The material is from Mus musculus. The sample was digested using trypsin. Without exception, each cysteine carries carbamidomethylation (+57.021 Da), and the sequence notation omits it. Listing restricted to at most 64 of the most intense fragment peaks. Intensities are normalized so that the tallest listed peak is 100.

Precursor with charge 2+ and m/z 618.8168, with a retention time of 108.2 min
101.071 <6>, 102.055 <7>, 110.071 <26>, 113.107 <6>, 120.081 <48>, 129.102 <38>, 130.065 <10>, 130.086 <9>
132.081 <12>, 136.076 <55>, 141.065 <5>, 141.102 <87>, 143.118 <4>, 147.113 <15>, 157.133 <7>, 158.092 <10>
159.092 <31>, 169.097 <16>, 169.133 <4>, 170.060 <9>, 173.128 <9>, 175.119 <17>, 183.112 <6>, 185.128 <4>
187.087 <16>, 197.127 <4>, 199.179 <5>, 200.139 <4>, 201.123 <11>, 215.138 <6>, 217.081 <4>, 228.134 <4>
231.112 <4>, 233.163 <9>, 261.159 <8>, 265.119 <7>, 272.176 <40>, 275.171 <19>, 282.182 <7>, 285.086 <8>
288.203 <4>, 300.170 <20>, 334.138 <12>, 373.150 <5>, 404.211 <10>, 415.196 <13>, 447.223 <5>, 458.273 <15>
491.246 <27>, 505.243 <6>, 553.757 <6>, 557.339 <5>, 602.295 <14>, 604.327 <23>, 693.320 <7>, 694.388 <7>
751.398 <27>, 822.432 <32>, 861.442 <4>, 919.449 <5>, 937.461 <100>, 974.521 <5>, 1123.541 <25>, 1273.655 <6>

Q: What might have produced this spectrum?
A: IWDAFLSEGAK (almost certain)

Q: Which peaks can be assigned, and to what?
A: imm(E) = 102.055, imm(F) = 120.081, y1-H2O = 129.102, y1-NH3 = 130.086, y1 = 147.113, imm(W) = 159.092, y2-H2O = 200.139, y2-NH3 = 201.123, int SE = 217.081, int FL-CO = 233.163, int FL = 261.159, a2 = 272.176, y3 = 275.171, b2 = 300.170, int DAF = 334.138, int WDA = 373.150, y4 = 404.211, b3 = 415.196, int DAFL = 447.223, y5 = 491.246, y10-NH3++ = 553.757, y6 = 604.327, y7 = 751.398, y8 = 822.432, y9-H2O = 919.449, y9 = 937.461, y10 = 1123.541

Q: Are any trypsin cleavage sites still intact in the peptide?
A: None.

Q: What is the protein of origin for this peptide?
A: Carabin (Tbc1d10c, Q8C9V1), residues 270 to 280.